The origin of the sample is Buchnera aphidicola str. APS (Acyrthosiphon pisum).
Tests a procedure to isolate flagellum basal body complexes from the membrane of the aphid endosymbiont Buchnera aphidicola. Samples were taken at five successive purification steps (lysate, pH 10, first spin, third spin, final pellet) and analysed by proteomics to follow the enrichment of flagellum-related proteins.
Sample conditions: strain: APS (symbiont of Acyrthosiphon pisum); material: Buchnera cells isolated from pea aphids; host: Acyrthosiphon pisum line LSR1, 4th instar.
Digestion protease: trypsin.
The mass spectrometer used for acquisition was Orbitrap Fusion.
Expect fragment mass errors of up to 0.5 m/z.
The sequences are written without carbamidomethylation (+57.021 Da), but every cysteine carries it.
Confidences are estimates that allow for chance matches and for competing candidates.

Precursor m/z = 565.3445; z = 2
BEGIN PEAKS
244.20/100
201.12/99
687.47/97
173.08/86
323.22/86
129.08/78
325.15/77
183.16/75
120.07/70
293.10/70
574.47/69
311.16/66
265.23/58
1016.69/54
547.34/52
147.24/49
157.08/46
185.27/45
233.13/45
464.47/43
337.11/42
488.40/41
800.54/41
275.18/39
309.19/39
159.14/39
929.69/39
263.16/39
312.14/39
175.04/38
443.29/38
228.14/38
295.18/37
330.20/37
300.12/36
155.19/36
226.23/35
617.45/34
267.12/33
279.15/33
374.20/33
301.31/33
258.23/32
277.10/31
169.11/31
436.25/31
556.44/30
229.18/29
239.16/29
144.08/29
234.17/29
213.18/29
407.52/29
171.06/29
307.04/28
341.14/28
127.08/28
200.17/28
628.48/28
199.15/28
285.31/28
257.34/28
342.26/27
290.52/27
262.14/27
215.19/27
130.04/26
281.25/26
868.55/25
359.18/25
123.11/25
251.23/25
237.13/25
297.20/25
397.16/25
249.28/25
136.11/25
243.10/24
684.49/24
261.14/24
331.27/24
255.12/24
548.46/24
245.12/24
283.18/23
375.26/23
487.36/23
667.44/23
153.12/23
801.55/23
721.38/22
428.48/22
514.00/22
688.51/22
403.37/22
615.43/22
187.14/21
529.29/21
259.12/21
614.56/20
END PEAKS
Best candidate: LSEIISLVQK
Match confidence: firm
Modifications: none
Theoretical neutral mass: 1128.6754 Da
Matched intensity: 25%
Bonds covered: 9 of 9
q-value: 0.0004
Protein: Phosphopentomutase (deoB, P57607)
Stretches of unproven order: none
Peaks accounted for: 147.24 y1; 275.18 y2; 374.20 y3; 487.36 y4; 574.47 y5; 687.47 y6; 800.54 y7; 929.69 y8; 1016.69 y9; 201.12 b2; 330.20 b3; 443.29 b4; 129.08 y1-H2O; 183.16 b2-H2O; 173.08 a2; 615.43 a6; 688.51 y6 13C; 801.55 y7 13C